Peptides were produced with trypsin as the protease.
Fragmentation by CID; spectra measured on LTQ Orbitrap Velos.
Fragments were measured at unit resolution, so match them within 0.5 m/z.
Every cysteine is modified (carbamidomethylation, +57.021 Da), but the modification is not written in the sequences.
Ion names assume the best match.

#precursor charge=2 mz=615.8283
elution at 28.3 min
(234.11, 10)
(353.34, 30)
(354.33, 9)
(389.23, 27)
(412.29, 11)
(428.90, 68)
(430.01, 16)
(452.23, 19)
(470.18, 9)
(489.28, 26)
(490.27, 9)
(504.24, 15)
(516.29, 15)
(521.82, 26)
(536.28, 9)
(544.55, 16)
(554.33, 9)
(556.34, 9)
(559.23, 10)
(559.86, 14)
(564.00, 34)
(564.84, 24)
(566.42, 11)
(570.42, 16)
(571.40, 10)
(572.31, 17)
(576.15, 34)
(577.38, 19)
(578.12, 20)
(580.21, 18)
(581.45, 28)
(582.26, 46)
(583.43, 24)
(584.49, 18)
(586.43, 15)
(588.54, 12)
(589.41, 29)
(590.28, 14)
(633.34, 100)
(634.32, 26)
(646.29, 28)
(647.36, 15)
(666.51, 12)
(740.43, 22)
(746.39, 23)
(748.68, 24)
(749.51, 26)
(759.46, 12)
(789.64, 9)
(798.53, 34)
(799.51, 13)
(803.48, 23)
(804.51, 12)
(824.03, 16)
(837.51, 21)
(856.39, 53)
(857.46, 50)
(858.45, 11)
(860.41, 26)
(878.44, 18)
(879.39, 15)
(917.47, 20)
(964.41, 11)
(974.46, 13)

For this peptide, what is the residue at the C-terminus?
Residue: arginine (R).

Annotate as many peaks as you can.
353.34 (y3 +PAR[Label:13C(6)15N(4)]), 452.23 (y4 +V), 589.41 (y5 +H), 646.29 (y6 +G), 759.46 (y7 +L), 856.39 (y8 +P), 428.90 (y8^2), 521.82 (y10^2 +GE), 878.44 (b9), 860.41 (b9-18), 572.31 (y5-17 or y11^2), 354.33 (y3 13C), 590.28 (y5 13C), 647.36 (y6 13C)

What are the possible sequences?
  STGEPLGHVPAR[Label:13C(6)15N(4)] (confidence 0.99)

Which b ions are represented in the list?
b9.

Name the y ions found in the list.
y3, y4, y5, y6, y7, y8 and y10.

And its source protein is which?
Lipoma-preferred partner (LPP, Q93052), residues 11 to 22.